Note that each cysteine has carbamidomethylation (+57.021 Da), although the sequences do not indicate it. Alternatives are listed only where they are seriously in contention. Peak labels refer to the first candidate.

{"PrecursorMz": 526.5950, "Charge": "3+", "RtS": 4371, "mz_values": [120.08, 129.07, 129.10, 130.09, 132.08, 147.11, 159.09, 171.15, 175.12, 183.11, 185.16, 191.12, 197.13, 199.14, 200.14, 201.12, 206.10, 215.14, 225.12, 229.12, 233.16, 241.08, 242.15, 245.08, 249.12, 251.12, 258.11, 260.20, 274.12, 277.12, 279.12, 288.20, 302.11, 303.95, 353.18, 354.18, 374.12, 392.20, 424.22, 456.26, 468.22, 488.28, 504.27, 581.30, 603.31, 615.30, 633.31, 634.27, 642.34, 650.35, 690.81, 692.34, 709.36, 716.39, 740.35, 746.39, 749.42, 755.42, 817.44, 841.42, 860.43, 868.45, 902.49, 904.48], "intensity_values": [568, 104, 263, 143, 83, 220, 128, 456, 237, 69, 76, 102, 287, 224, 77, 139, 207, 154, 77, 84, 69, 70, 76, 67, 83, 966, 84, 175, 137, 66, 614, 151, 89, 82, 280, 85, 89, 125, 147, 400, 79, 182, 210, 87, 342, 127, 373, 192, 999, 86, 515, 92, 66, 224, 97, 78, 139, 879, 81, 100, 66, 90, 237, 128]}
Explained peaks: 120.08 -> Imm-F; 129.10 -> y1-H2O; 130.09 -> y1-NH3; 147.11 -> y1; 215.14 -> a2; 225.12 -> b2-H2O; 260.20 -> y2; 353.18 -> b3-H2O; 374.12 -> EDE internal; 424.22 -> b4-H2O; 504.27 -> y4; 615.30 -> y5-H2O; 633.31 -> y5; 746.39 -> y6; 860.43 -> y7
Best hit: ELQAFENIEDEIK
Confidence: 99%
Precursor error: +0.7 ppm
Explained intensity: 23%
Bond coverage: 6 of 12
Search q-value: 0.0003
From protein: Calsequestrin-1 (Casq1, O09165)
Organism: Mus musculus
Precursor neutral mass: 1576.763 Da
Order not shown by the fragments: E1-E6, D10-E11
Further peaks fit a co-eluting peptide: VVESMQSTLDAEIR [z=3] - 175.12 -> y1; 199.14 -> b2; 288.20 -> y2; 488.28 -> y4; 603.31 -> y5; 716.39 -> y6; 817.44 -> y7; 904.48 -> y8

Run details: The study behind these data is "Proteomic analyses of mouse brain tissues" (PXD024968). Sample: Mus musculus. Peptides were produced with trypsin as the protease. Instrument = Q Exactive HF; fragmentation = HCD.